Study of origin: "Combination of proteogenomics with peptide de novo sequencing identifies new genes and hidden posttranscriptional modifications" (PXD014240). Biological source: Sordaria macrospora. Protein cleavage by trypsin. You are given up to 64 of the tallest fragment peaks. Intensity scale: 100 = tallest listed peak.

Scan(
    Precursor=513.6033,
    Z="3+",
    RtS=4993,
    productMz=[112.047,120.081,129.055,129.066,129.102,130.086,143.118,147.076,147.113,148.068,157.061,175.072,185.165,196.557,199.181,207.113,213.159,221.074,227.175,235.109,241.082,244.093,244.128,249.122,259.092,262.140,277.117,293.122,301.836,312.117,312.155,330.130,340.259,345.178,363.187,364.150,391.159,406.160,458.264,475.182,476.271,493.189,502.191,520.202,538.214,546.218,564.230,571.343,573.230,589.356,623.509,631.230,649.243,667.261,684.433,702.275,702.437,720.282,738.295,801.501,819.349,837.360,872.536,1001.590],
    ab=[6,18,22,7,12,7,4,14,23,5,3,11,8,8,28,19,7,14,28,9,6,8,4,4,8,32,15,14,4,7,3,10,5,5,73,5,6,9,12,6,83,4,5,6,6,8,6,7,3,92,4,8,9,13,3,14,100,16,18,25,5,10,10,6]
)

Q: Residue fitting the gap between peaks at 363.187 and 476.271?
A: The match is leucine or isoleucine (L/I): gap 113.084, residue mass 113.084.

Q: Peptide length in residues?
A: Length: 14 residues.

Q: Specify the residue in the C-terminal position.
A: K = lysine.

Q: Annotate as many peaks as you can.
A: 147.113 (y1 +K) | 262.140 (y2 +D) | 363.187 (y3 +T) | 476.271 (y4 +L) | 589.356 (y5 +L) | 702.437 (y6 +L) | 801.501 (y7 +V) | 1001.590 (y9 +EA) | 175.072 (b2 +SS) | 538.214 (b5 +SFE) | 667.261 (b6 +E) | 738.295 (b7 +A) | 837.360 (b8 +V) | 129.102 (y1-H2O) | 130.086 (y1-NH3) | 244.128 (y2-H2O) | 345.178 (y3-H2O) | 458.264 (y4-H2O) | 571.343 (y5-H2O) | 684.433 (y6-H2O) | 157.061 (b2-H2O) | 244.093 (b3-H2O) | 391.159 (b4-H2O) | 520.202 (b5-H2O) | 649.243 (b6-H2O) | 720.282 (b7-H2O) | 819.349 (b8-H2O) | 147.076 (a2) | 185.165 (internal VL-CO) | 199.181 (internal LL-CO) | 207.113 (internal SF-CO) | 213.159 (internal VL) | 227.175 (internal LL) | 235.109 (internal SF) | 241.082 (internal EE-H2O) | 249.122 (internal FE-CO) | 259.092 (internal EE) | 277.117 (internal FE) | 312.117 (internal EEA-H2O) | 330.130 (internal EEA) | 340.259 (internal LLL) | 364.150 (internal SFE) | 406.160 (internal FEE) | 493.189 (internal SFEE) | 120.081 (imm(F))

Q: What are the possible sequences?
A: SSSFEEAVLLLTDK
Conf.: 0.99

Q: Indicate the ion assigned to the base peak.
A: Identity of m/z 702.437: y6 - the last 6 residues (LLLTDK), charge 1+.